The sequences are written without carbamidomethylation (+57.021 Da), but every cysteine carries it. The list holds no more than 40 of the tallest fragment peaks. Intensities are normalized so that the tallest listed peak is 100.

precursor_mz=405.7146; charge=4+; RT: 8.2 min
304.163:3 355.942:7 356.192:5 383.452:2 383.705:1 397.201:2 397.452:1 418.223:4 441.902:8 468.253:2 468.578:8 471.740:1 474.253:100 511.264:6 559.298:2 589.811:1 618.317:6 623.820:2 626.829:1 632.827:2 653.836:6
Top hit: AQPAGPRPNAAREER
Confidence: 0.90
Modifications: none | Formula: C66H110N26O22 | Calculated monoisotopic mass: 1618.8288 Da | Precursor mass error: +0.3 ppm | Matched intensity: 84% | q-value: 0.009 | Protein's organism: Myxococcus xanthus | Neutral mass: 1618.829 Da | Stretches of unproven order: A1-Q2, G5-R7, P8-E13, E14-R15
Annotated peaks: {"y2": 304.16, "y8++": 471.74, "y11++": 626.83, "y11+++": 418.22, "y12+++": 441.90, "y13+++": 474.25, "y13++++": 355.94, "y10-NH3++": 589.81, "y11-NH3++": 618.32, "y12-NH3++": 653.84, "y13++++ M+1": 356.19}

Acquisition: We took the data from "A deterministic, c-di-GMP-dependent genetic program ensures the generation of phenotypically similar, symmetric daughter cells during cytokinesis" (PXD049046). The material is from Myxococcus xanthus. Sample details: material: cells; treatment: biotin 100 µM and cephalexin 35 µg/ml; time: 4 h; medium: 1% CTT liquid medium; extract: streptavidin enrichment of biotinylated proteins, on-bead tryptic digest. The peptides come from proteins digested with trypsin. Peptides were fragmented with HCD and the spectra were recorded on Orbitrap Exploris 480.